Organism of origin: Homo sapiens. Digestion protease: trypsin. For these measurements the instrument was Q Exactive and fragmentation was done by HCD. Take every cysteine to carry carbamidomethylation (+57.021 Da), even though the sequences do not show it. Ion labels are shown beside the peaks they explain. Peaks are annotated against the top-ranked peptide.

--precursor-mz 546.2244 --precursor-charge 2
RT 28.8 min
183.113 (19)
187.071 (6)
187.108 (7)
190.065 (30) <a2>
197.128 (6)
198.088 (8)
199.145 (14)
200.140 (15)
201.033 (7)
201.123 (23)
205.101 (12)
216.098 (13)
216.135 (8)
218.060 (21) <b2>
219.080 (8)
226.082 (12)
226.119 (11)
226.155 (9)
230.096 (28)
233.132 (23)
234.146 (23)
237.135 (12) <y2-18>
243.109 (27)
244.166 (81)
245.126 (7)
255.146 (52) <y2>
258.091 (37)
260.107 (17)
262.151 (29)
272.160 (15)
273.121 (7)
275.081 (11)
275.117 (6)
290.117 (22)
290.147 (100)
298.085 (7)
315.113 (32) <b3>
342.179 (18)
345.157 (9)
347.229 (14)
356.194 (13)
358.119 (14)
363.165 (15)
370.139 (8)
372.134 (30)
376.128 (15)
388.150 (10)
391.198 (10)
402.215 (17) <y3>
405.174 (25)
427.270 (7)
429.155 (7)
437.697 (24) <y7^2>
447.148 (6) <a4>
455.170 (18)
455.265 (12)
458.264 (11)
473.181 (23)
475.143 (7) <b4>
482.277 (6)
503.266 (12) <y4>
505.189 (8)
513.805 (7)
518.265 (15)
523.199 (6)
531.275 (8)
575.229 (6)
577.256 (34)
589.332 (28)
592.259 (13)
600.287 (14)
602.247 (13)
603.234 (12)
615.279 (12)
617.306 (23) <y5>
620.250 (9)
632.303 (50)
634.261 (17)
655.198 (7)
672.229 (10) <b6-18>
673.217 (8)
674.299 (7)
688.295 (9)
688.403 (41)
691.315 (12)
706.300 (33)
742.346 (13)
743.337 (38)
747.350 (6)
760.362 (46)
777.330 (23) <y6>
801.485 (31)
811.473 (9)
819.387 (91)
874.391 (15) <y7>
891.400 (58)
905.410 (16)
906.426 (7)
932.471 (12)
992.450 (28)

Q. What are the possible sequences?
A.
1) CGPCNTFVH - 99%

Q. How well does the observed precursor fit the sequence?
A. Error +1.7 ppm vs. calculated m/z 546.2235.

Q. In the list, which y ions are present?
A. y2, y3, y4, y5, y6 and y7.

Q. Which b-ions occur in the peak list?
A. b2, b3 and b4.

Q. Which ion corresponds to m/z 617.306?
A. m/z 617.306 represents y5, namely the last 5 residues (NTFVH), charge 1+.